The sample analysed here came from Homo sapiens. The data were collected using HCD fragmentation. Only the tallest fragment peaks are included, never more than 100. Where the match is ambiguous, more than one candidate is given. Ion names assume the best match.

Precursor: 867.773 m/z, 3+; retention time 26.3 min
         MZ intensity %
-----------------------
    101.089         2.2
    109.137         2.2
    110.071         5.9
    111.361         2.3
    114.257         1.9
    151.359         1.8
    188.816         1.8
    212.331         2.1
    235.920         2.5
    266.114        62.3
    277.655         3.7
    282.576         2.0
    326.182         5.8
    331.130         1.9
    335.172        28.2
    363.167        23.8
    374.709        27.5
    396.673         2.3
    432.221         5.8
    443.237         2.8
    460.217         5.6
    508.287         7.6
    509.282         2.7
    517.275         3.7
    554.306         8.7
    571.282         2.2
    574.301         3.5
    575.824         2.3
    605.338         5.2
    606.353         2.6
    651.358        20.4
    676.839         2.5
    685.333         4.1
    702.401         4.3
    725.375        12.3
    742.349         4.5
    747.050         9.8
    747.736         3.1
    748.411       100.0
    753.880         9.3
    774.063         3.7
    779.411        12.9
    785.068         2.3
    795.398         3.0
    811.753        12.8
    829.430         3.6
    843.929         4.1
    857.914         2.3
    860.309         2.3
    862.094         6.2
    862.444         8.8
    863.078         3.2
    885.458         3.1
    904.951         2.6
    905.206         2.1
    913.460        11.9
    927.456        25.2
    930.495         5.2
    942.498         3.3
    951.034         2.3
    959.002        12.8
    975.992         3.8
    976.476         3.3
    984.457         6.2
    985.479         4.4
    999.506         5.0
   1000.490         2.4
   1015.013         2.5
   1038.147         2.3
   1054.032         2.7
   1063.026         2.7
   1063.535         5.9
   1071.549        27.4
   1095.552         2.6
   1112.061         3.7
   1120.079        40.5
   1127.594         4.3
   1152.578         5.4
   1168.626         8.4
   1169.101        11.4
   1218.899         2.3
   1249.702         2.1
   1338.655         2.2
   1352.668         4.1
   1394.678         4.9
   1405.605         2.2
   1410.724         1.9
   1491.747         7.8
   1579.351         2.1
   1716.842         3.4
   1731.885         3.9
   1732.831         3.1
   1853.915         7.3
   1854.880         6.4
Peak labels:
m/z 110.07: immonium H
m/z 266.11: b3
m/z 277.66: y5++
m/z 326.18: y6++
m/z 335.17: a4
m/z 363.17: b4
m/z 374.71: y7++
m/z 432.22: a5
m/z 443.24: y8++
m/z 460.22: b5
m/z 508.29: int. PPQGK
m/z 517.28: int. PPPPQ
m/z 554.31: y5
m/z 574.30: int. PPPPQG
m/z 605.34: int. PPPQGK
m/z 651.36: y6
m/z 676.84: y13++
m/z 685.33: b7
m/z 725.38: y14++
m/z 742.35: b8
m/z 748.41: y7
m/z 753.88: y15++
m/z 779.41: y23+++
m/z 811.75: y24+++
m/z 857.91: y17-NH3++
m/z 862.09: precursor-NH3+++
m/z 885.46: y8
m/z 927.46: b19++
m/z 930.50: y18++
m/z 942.50: y9
m/z 959.00: y19++
m/z 975.99: b20++
m/z 999.51: y10
m/z 1063.03: y21-NH3++
m/z 1063.54: y21-NH3++ iso1
m/z 1071.55: y21++
m/z 1095.55: b11
m/z 1120.08: y22++
m/z 1152.58: b12
m/z 1168.63: y23++
m/z 1352.67: y13
m/z 1716.84: b18
m/z 1731.89: y17
m/z 1853.92: b19
Best match: [Gln->pyro-Glu]-QGPPPPQGKPQGPPQQGGHPPPPQGR - 0.99
Mods: cyclisation to pyroglutamate on the N-terminus | Calculated mass: 2600.2997 Da | Protein: Salivary acidic proline-rich phosphoprotein 1/2 (PRH1, P02810) | Species: Homo sapiens